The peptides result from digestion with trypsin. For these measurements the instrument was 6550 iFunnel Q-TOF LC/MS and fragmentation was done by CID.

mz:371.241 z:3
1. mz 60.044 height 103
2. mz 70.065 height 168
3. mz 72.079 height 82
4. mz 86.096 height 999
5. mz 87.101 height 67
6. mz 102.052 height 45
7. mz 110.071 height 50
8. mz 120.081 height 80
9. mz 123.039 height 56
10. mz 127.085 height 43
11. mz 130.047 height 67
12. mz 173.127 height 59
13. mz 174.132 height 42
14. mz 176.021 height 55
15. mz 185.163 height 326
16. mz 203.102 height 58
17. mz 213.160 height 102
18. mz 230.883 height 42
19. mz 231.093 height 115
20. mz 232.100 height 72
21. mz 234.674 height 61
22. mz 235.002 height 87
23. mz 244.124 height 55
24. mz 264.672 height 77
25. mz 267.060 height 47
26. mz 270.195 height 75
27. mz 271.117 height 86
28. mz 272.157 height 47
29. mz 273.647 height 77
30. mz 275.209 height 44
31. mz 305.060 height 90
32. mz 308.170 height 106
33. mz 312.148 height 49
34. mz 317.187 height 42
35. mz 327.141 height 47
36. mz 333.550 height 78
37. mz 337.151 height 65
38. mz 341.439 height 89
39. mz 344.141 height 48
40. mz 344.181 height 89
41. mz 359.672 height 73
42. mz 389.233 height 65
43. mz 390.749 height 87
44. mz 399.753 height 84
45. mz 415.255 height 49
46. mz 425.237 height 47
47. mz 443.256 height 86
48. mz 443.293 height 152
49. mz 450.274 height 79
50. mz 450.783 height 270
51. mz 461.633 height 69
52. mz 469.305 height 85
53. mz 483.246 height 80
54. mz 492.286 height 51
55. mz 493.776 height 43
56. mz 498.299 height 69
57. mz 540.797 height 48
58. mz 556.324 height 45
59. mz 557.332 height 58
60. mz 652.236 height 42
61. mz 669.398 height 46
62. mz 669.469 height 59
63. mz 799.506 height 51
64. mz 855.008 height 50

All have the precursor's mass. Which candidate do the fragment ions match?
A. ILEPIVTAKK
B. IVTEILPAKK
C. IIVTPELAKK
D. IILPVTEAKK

The answer is B. Per candidate, the matched b and y ions number 1 for A, 8 for B, 1 for C and 1 for D.

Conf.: 95%
Peak identities:
y(2) 275.209
y(4) 443.293
y(6) 669.469
y(7)²⁺ 399.753
y(8)²⁺ 450.274
b(2) 213.160
b(4) 443.256
b(5) 556.324
y(7)-H2O²⁺ 390.749
b(4)-H2O 425.237
a(2) 185.163
a(4) 415.255
int TEI 344.181
imm(P) 70.065
imm(V) 72.079
imm(L/I) 86.096
imm(L/I) isotope 87.101